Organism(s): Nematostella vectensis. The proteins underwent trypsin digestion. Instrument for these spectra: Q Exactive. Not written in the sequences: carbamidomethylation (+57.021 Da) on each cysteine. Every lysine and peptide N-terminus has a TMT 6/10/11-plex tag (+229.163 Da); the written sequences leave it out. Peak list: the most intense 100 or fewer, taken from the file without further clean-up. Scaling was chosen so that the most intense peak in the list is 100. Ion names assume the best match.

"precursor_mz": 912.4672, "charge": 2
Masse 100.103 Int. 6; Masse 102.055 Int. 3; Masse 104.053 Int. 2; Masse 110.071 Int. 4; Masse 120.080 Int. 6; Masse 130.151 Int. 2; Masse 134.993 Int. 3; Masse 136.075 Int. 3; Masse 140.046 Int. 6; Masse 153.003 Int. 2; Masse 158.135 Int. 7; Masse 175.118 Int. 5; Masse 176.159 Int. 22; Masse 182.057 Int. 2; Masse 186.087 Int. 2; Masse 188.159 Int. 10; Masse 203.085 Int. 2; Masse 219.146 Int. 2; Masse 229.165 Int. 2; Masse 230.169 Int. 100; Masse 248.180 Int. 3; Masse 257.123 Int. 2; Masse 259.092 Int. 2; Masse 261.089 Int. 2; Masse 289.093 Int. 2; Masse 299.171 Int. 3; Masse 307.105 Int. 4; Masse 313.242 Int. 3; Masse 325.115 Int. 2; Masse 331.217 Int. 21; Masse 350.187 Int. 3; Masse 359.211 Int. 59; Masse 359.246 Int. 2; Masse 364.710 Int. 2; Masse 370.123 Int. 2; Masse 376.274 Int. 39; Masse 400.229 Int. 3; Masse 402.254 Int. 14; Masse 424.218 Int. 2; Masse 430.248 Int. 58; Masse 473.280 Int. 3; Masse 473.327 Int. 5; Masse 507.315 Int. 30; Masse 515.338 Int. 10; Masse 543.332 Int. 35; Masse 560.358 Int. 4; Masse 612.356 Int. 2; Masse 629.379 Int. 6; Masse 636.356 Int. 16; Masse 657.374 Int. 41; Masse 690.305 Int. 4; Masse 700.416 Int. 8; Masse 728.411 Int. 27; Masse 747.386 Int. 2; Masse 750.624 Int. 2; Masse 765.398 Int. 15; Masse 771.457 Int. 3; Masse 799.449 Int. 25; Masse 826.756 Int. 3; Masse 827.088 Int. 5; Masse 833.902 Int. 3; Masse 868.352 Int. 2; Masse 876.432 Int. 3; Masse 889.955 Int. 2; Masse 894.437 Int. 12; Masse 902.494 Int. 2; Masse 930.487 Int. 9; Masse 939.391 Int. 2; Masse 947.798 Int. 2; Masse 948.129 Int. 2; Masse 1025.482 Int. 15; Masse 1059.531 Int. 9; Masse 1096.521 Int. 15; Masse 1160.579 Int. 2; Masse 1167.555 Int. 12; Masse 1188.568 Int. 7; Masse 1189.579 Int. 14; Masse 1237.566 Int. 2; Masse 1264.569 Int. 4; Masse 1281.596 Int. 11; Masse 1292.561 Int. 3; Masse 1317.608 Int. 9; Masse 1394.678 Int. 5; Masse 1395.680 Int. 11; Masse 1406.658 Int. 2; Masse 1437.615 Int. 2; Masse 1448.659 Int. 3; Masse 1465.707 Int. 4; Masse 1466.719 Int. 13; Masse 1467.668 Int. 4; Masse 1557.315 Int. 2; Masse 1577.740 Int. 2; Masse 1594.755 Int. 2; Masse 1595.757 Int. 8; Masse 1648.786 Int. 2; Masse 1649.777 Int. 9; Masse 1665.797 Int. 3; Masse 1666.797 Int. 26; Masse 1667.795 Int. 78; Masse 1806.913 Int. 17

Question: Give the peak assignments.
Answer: 102.06 Imm-E, 104.05 Imm-M, 186.09 int(NA), 203.09 int(AM), 230.17 cleaved tag, 257.12 int(NAA), 259.09 int(EE), 261.09 int(ME), 299.17 int(ALN), 331.22 a1, 359.21 b1, 359.25 y1-NH3, 376.27 y1, 402.25 a2, 430.25 b2, 507.32 y2, 515.34 a3, 543.33 b3, 629.38 a4, 636.36 y3, 657.37 b4, 700.42 a5, 728.41 b5, 747.39 y4-H2O, 765.40 y4, 771.46 a6, 799.45 b6, 876.43 y5-H2O, 894.44 y5, 902.49 a7, 930.49 b7, 1025.48 y6, 1059.53 b8, 1096.52 y7, 1160.58 a9, 1167.56 y8, 1188.57 b9, 1264.57 y9-NH3, 1281.60 y9, 1317.61 b10, 1394.68 y10, 1448.66 b11, 1465.71 y11

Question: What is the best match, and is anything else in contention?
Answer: EALNAAMEEEMK - secure, 99%

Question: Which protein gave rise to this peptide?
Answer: Pyruvate dehydrogenase E1 component subunit beta (NEMVEDRAFT_v1g236978, A7S6S9), residues 41 to 52.

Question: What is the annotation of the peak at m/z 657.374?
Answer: Ion: b4. m/z: 657.374. Corresponds to the first 4 residues (EALN), charge 1+.

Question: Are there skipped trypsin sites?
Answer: Zero.